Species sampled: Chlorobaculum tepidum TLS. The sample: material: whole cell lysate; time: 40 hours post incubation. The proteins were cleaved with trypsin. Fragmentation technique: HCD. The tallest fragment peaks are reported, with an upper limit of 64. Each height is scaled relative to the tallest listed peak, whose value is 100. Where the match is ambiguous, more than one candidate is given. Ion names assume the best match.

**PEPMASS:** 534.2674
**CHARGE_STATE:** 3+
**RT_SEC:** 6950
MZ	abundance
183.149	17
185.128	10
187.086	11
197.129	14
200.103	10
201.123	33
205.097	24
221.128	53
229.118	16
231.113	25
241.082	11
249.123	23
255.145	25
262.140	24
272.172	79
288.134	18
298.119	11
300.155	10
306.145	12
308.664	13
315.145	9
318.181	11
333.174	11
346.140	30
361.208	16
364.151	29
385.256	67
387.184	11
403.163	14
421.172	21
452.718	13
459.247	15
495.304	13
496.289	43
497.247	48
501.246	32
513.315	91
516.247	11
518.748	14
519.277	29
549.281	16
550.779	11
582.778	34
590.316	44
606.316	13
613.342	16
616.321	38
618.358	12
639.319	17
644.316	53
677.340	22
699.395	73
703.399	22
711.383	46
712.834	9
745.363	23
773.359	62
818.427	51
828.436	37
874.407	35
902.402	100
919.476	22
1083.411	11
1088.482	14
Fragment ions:
272.172: y2 +PR
385.256: y3 +I
513.315: y4 +Q
699.395: y5 +W
828.436: y6 +E
497.247: b5
644.316: b6 +F
773.359: b7 +E
387.184: b7^2
902.402: b8 +E
1088.482: b9 +W
255.145: y2-NH3
495.304: y4-H2O
496.289: y4-NH3
616.321: a6
745.363: a7
874.407: a8
205.097: internal GF
315.145: internal WQ
First choice: RPGEGFEEWQIPR (secure, 99%)
Formula: C72H105N21O21
Mass error: +0.6 ppm
Explained intensity: 48%
Cleavages seen: 7 of 12
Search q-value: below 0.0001